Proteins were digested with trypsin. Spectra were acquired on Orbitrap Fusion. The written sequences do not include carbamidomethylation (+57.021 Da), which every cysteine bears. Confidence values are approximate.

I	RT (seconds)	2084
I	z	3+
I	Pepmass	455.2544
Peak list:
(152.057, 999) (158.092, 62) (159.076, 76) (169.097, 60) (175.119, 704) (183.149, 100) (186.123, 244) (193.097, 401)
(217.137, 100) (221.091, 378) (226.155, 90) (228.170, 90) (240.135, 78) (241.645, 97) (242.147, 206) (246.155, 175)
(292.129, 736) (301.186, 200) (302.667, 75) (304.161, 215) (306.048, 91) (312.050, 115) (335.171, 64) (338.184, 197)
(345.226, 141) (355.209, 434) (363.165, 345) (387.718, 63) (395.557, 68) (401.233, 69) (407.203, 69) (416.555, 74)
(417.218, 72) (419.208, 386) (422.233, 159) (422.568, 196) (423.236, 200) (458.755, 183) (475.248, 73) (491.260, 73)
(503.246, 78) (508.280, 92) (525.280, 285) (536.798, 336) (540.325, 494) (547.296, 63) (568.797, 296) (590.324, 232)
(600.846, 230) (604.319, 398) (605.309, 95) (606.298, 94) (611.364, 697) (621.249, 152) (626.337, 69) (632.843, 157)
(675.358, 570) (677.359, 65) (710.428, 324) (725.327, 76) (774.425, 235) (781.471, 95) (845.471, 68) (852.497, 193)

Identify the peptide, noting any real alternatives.
VKGYAAVAGKPM(ox)R 99%

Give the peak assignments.
175.119 y1; 419.208 y3; 547.296 y4; 604.319 y5; 302.667 y5²⁺; 675.358 y6; 338.184 y6²⁺; 774.425 y7; 387.718 y7²⁺; 845.471 y8; 423.236 y8²⁺; 458.755 y9²⁺; 568.797 y11²⁺; 632.843 y12²⁺; 422.233 y12³⁺; 228.170 b2; 590.324 b6; 158.092 y1-NH3; 355.209 y3-CH4SO; 540.325 y5-CH4SO; 611.364 y6-CH4SO; 710.428 y7-CH4SO; 781.471 y8-CH4SO; 536.798 y11-CH4SO²⁺; 600.846 y12-CH4SO²⁺; 292.129 GYA internal; 363.165 GYAA internal; 422.568 y12³⁺+i